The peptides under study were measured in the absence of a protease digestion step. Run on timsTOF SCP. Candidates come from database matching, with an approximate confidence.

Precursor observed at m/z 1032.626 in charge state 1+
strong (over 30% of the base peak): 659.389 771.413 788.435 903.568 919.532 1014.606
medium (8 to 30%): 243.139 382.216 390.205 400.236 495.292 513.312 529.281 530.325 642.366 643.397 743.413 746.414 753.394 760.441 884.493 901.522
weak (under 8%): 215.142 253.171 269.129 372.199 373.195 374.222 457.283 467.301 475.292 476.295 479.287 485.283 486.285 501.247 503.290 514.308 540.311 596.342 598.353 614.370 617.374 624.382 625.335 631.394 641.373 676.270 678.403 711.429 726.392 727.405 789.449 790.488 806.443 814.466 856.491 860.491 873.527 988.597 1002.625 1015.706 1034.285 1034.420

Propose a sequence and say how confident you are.
EIFLRELI
Certainty: 0.95

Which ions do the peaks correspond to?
{"a2": 215.142, "b2": 243.139, "y3": 374.222, "b3": 390.205, "a4": 475.292, "b4-H2O": 485.283, "b4": 503.290, "y4-NH3": 513.312, "y4-NH3 iso1": 514.308, "y4": 530.325, "a5": 631.394, "b5-H2O": 641.373, "b5-NH3": 642.366, "b5": 659.389, "a6": 760.441, "b6-NH3": 771.413, "b6": 788.435, "b6 iso1": 789.449, "y6": 790.488, "a7": 873.527, "b7-NH3": 884.493, "b7": 901.522, "y7": 903.568, "parent-H2O": 1014.606}